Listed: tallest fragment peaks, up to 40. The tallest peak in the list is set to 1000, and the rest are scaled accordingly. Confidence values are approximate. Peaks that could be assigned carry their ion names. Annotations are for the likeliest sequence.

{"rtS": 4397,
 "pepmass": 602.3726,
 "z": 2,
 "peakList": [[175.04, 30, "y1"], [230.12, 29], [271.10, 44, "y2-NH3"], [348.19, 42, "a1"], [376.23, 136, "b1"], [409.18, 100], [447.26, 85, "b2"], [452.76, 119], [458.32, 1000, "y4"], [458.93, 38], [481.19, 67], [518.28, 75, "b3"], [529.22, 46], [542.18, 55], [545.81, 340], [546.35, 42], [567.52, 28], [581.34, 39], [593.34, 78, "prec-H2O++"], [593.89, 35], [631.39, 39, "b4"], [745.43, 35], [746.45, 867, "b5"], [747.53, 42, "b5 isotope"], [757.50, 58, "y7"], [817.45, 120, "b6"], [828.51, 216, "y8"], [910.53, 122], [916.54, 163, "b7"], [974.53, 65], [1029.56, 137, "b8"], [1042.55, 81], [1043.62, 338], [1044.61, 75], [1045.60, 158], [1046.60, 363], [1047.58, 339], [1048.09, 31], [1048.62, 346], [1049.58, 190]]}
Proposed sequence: (tmtpro)-AAAIDAVLR [0.99]
Modifications: a TMTpro tag on the N-terminus; Precursor mass error: -0.1 ppm; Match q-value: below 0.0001; Protein match: Putative transcriptional regulator (KY5_1245c, A0A291Q423); Position in protein: 296-304; Observed mass: 1202.731 Da; Residues whose order the peaks leave open: none

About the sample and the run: Origin (species): Streptomyces formicae. Conditions of this sample: material: whole-cell biomass; medium: SFM agar; time: 5 days growth. The protease here was trypsin. Tandem mass spectra were obtained on Orbitrap Eclipse by means of CID fragmentation. Fragment tolerance: 0.5 m/z.